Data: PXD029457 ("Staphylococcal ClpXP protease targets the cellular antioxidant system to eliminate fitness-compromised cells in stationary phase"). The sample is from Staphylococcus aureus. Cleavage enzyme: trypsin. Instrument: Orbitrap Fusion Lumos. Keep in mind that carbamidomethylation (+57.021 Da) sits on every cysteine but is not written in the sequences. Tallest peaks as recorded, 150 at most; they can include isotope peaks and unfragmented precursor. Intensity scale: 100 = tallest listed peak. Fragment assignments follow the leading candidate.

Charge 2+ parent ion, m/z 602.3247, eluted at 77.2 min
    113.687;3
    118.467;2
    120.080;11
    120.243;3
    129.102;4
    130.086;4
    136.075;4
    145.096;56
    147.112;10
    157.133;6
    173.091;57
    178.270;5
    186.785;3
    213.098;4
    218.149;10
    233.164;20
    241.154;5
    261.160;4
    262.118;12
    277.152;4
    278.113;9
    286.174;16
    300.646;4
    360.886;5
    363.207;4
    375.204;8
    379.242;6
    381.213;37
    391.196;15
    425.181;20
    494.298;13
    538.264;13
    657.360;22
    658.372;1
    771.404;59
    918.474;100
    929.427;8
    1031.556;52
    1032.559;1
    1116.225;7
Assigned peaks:
918.474,y(7)
771.404,y(6)
173.091,b(2)
145.096,a(2)
1031.556,y(8)
381.213,y(3)
657.360,y(5)
425.181,FNY internal
233.164,LF-28 internal
286.174,b(3)
391.196,NYL internal
494.298,y(4)
538.264,LFNY internal
262.118,FN internal
120.080,Imm-F
218.149,y(2)
147.112,y(1)
278.113,NY internal
375.204,LFN internal
129.102,y(1)-18
277.152,YL internal
130.086,y(1)-17
261.160,LF internal
136.075,Imm-Y
1032.559,y(8) iso1
Hits: {"TALFNYLYAK": "99%"}
Error: +1.1 ppm
Matched intensity: 89%
Bonds covered: 8 of 9
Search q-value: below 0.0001
Protein: Glutamate--tRNA ligase (gltX, P67021)
Position in protein: 24-33
Species: Staphylococcus aureus
Neutral mass: 1202.635 Da
Order taken from the database: T1-A2